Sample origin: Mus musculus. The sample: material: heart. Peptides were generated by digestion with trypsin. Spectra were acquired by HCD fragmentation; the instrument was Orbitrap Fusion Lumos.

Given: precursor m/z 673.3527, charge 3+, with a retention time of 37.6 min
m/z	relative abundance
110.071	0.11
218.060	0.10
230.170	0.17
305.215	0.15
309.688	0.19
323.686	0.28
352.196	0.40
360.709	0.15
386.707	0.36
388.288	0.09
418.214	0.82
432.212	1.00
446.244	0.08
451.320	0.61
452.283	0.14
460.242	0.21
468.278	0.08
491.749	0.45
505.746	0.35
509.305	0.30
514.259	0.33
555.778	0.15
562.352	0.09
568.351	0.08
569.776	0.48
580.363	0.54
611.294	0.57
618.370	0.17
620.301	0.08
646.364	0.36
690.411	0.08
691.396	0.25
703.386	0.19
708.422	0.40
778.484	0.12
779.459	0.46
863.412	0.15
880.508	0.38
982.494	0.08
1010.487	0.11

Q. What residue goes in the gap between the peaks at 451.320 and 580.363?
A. The step is 129.043; glutamate (E) has residue mass 129.043 and matches it.

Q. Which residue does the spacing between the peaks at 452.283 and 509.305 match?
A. It works out to 57.022, which fits glycine (G) (residue mass 57.021).

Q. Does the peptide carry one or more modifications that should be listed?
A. Yes, a TMTpro tag on the N-terminus, carbamidomethylation on C5 and a TMTpro tag on K12.

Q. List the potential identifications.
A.
- (+304.21)-FGHGC(+57.02)FQTAQEK(+304.21): 99%

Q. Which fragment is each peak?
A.
110.071	immonium H
218.060	int(GC(+57.02))
305.215	whole tag
323.686	b3++
352.196	b4++
432.212	b5++
451.320	y1
452.283	b1
505.746	b6++
509.305	b2
562.352	y2-H2O
569.776	b7++
580.363	y2
611.294	b8-H2O++
618.370	a3
620.301	b8++
646.364	b3
690.411	y3-H2O
691.396	y3-NH3
703.386	b4
708.422	y3
779.459	y4
863.412	b5
880.508	y5
982.494	a6
1010.487	b6

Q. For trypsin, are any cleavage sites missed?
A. Count: 0.